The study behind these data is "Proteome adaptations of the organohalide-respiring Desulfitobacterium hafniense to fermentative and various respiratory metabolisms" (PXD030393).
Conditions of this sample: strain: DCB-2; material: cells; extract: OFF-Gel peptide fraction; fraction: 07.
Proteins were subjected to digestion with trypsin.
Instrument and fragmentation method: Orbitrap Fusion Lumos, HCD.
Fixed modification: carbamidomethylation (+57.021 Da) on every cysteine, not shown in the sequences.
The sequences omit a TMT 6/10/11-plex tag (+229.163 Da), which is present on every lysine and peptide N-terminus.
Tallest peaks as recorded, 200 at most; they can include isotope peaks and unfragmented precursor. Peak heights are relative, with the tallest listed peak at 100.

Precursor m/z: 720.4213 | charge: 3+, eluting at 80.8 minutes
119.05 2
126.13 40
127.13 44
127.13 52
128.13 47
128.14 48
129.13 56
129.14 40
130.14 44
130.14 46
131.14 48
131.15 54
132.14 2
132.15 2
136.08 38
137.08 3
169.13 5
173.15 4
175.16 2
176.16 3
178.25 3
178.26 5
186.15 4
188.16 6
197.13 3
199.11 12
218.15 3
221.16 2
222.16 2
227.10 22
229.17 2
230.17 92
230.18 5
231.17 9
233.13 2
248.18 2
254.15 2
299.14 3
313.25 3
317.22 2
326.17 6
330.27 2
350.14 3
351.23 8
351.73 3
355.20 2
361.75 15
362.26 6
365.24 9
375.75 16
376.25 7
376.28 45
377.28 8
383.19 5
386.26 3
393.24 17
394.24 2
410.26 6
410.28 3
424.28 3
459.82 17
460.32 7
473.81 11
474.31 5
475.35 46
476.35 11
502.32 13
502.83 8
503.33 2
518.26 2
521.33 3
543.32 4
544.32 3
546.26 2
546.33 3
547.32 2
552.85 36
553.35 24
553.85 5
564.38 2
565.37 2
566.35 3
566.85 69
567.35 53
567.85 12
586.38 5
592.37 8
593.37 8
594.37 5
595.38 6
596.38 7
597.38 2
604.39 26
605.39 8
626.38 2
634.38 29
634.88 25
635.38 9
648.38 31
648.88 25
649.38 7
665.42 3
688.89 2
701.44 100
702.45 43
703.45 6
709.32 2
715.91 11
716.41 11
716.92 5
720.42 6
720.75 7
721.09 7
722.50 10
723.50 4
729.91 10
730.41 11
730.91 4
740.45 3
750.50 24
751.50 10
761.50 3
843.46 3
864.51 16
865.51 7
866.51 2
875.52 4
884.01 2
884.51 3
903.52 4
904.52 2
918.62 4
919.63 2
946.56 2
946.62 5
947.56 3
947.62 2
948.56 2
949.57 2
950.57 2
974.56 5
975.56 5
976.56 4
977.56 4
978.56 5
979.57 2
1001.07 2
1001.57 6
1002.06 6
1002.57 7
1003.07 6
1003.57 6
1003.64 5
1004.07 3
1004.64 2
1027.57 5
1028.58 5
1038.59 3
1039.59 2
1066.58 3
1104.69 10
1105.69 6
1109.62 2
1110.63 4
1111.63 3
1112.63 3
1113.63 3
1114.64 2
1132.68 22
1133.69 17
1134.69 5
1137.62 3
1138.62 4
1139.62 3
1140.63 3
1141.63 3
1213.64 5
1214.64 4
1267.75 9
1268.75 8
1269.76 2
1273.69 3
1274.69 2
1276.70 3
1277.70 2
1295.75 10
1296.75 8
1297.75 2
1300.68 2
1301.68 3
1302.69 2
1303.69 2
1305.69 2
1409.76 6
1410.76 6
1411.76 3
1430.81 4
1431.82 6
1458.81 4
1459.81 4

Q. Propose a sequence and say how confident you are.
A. YKPVGEYYPEVK, 99%

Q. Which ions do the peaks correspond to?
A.
  126.13 reporter ion
  127.13 reporter ion
  127.13 reporter ion
  128.13 reporter ion
  128.14 reporter ion
  129.13 reporter ion
  129.14 reporter ion
  130.14 reporter ion
  130.14 reporter ion
  131.14 reporter ion
  131.15 reporter ion
  132.14 reporter ion iso1
  132.15 reporter ion iso1
  136.08 imm(Y)
  137.08 imm(Y) iso1
  169.13 int PV-28
  197.13 int PV
  199.11 int PE-28
  227.10 int PE
  230.17 whole tag
  231.17 whole tag iso1
  254.15 int PVG
  326.17 int PEV
  350.14 int GEY
  351.23 y4^2
  351.73 y4^2 iso1
  365.24 a1
  375.75 b2^2
  376.25 b2^2 iso1
  376.28 y1
  377.28 y1 iso1
  383.19 int PVGE
  393.24 b1
  394.24 b1 iso1
  424.28 b3^2
  473.81 b4^2
  474.31 b4^2 iso1
  475.35 y2
  476.35 y2 iso1
  502.32 b5^2
  502.83 b5^2 iso1
  503.33 b5^2 iso2
  546.26 int PVGEY
  566.85 b6^2
  567.35 b6^2 iso1
  567.85 b6^2 iso2
  586.38 y3-18
  604.39 y3
  605.39 y3 iso1
  648.38 b7^2
  648.88 b7^2 iso1
  649.38 b7^2 iso2
  701.44 y4
  702.45 y4 iso1
  703.45 y4 iso2
  709.32 int PVGEYY
  720.42 p^3
  720.75 p^3 iso1
  721.09 p^3 iso2
  722.50 a2
  723.50 a2 iso1
  729.91 b8^2
  730.41 b8^2 iso1
  730.91 b8^2 iso2
  750.50 b2
  751.50 b2 iso1
  864.51 y5
  865.51 y5 iso1
  866.51 y5 iso2
  884.01 y11^2
  884.51 y11^2 iso1
  918.62 a4
  919.63 a4 iso1
  946.62 b4
  947.62 b4 iso1
  1003.64 b5
  1004.64 b5 iso1
  1027.57 y6
  1028.58 y6 iso1
  1104.69 a6
  1105.69 a6 iso1
  1132.68 b6
  1133.69 b6 iso1
  1134.69 b6 iso2
  1213.64 y8
  1214.64 y8 iso1
  1267.75 a7
  1268.75 a7 iso1
  1269.76 a7 iso2
  1295.75 b7
  1296.75 b7 iso1
  1297.75 b7 iso2
  1409.76 y10
  1410.76 y10 iso1
  1411.76 y10 iso2
  1430.81 a8
  1431.82 a8 iso1
  1458.81 b8
  1459.81 b8 iso1

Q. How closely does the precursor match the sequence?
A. Calculated m/z 720.4167 implies an error of +6.4 ppm.